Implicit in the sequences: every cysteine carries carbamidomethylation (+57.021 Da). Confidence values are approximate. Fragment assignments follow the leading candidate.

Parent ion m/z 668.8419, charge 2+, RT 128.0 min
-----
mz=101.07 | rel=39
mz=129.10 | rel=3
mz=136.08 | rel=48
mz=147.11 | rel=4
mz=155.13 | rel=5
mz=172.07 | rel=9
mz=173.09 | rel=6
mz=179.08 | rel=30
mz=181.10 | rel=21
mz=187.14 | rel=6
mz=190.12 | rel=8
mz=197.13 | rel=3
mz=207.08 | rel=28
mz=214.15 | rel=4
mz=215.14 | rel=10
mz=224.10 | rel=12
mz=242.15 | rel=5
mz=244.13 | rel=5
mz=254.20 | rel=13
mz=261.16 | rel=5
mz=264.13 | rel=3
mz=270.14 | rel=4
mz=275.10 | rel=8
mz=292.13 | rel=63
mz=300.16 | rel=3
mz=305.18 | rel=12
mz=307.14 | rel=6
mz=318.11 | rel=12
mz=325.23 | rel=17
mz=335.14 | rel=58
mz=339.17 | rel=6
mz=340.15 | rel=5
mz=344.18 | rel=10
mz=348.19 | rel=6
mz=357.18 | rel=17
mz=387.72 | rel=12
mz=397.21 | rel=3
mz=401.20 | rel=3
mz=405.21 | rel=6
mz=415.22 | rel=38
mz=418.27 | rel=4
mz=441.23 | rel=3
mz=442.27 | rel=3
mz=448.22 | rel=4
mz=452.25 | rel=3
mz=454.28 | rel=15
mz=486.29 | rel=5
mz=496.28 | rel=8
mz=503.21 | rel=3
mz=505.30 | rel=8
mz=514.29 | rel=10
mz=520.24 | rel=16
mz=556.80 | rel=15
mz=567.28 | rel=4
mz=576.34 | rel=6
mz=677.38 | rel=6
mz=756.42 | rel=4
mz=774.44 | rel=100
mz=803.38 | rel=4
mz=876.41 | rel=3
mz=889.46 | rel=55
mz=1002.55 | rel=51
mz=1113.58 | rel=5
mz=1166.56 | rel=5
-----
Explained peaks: 147.11 (y1+); 305.18 (y3+); 418.27 (y4+); 505.30 (y5+); 576.34 (y6+); 677.38 (y7+); 774.44 (y8+); 387.72 (y8++); 889.46 (y9+); 1002.55 (y10+); 207.08 (b1+); 335.14 (b2+); 448.22 (b3+); 129.10 (y1-H2O+); 756.42 (y8-H2O+); 1113.58 (y11-NH3+); 556.80 (y11-H2O++); 318.11 (b2-NH3+); 179.08 (a1+); 307.14 (a2+); 173.09 (internal-TA); 214.15 (internal-QL-CO); 242.15 (internal-QL); 270.14 (internal-PTA); 357.18 (internal-QLD); 101.07 (imm. Q); 136.08 (imm. Y)
Assignment: (carb)-YQLDPTASISAK, 99%
PTMs: carbamylation on the N-terminus; Chemical formula: C58H93N15O21; Precursor error: +1.6 ppm; Intensity explained: 61%; Bonds covered: 10 of 11; Source protein: Non-selective voltage-gated ion channel VDAC2 (VDAC2, P45880); Protein positions: 236-247; Measured neutral mass: 1335.669 Da; Stretches of unproven order: S10-A11

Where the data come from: Sample source (organism): Homo sapiens. Conditions of this sample: material: cells; strain: 143B.TK- and its rho0 derivative (mixed); method: SILAC labelling, Q Exactive; silac mix: rho0 cells versus parental 143B.TK- cells. The proteins had been digested by trypsin. Fragmentation type: HCD.